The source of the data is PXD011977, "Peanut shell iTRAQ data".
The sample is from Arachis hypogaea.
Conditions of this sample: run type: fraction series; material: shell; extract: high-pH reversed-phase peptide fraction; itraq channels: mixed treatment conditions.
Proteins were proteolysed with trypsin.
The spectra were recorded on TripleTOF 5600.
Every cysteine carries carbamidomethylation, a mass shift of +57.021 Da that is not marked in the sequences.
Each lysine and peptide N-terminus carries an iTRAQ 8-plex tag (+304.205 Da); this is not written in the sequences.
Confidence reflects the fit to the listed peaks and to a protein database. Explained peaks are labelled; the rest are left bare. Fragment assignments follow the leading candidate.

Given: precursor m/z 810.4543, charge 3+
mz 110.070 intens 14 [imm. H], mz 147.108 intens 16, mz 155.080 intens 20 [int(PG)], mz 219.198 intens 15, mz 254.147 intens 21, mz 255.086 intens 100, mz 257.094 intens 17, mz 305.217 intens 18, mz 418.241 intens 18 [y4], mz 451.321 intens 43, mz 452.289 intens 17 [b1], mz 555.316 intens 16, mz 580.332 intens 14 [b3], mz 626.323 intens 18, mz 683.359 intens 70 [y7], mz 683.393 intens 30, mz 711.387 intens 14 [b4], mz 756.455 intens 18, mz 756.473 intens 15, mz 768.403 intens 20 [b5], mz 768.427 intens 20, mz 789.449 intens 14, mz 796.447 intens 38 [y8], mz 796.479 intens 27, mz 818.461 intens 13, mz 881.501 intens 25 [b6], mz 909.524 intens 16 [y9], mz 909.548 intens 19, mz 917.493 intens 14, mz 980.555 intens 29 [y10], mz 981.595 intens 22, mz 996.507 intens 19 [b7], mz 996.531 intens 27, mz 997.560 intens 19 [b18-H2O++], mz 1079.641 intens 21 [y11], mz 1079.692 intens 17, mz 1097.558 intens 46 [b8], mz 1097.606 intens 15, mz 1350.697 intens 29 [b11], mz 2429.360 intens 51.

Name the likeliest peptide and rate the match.
FGAMGIDTPGVVALLGAHSVGR (99%)

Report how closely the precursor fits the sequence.
The computed m/z is 810.4474; the error is therefore +8.5 ppm.